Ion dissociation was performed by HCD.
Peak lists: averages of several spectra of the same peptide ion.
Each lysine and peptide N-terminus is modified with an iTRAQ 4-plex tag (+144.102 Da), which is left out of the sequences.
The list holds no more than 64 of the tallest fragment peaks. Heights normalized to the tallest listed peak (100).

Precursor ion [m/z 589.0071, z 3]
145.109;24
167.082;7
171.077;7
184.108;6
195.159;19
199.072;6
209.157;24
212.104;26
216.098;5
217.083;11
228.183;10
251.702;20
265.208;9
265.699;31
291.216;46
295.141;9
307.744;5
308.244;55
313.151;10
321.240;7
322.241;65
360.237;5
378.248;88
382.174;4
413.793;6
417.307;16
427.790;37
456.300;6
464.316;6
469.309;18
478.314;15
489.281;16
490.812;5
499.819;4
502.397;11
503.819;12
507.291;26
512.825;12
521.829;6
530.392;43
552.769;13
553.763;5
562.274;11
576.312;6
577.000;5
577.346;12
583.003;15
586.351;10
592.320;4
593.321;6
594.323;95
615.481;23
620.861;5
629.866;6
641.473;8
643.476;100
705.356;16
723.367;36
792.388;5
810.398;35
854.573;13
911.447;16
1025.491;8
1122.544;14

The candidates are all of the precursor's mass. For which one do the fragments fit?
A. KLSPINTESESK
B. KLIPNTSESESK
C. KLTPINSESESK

B

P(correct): 0.99
Labelled peaks: whole tag = 145.109; internal PN-CO = 184.108; internal SE-H2O = 199.072; b1++ = 209.157; internal PN = 212.104; internal NT = 216.098; internal SE = 217.083; b2++ = 265.699; y1 = 291.216; internal PNT-H2O = 295.141; internal PNT = 313.151; b3++ = 322.241; y2-H2O = 360.237; y2 = 378.248; b1 = 417.307; b5++ = 427.790; b6-H2O++ = 469.309; b6++ = 478.314; y3-H2O = 489.281; a2 = 502.397; y3 = 507.291; b7-H2O++ = 512.825; b7++ = 521.829; b2 = 530.392; y9-H2O++ = 552.769; y4-H2O = 576.312; b8-H2O++ = 577.346; precursor-H2O+++ = 583.003; b8++ = 586.351; y4 = 594.323; a3 = 615.481; b9-H2O++ = 620.861; b9++ = 629.866; b3 = 643.476; y5-H2O = 705.356; y5 = 723.367; y6-H2O = 792.388; y6 = 810.398; b5 = 854.573; y7 = 911.447; y8 = 1025.491; y9 = 1122.544